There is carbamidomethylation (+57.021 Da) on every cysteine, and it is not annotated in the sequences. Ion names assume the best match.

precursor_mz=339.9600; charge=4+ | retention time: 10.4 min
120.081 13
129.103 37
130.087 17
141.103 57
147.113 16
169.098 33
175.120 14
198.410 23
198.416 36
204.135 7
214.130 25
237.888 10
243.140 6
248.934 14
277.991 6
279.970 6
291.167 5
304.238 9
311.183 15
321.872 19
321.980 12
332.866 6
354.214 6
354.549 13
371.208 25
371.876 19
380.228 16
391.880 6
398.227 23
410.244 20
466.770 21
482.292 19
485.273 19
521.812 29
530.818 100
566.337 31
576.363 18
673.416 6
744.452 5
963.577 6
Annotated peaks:
147.113 → y1 +K
204.135 → y2 +G
291.167 → y3 +S
485.273 → y5 +PP
243.140 → y5²⁺
963.577 → y9
482.292 → y9²⁺
530.818 → y10²⁺ +P
354.214 → y10³⁺
566.337 → y11²⁺ +A
410.244 → y12³⁺ +P
744.452 → b7
129.103 → y1-H2O
130.087 → y1-NH3
521.812 → y10-H2O²⁺
576.363 → internal-PPRPK
673.416 → internal-PPRPKP
Possible peptides:
1. KPAPPRPKPPSGK (secure)
PTMs: none
Molecular formula: C62H105N19O15
Monoisotopic mass: 1355.8038 Da
Explained intensity: 45%
Bonds covered: 9 of 12
Protein match: Epidermal growth factor receptor substrate 15-like 1 (EPS15L1, Q9UBC2)
Location: 783-795
Neutral mass: 1355.811 Da
Order taken from the database: P5-P7

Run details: The specimen is from Homo sapiens. Recorded for this sample: strain: HEK293; material: cells; fraction: 06. Peptides were produced with trypsin as the protease. Fragment ions were generated by HCD.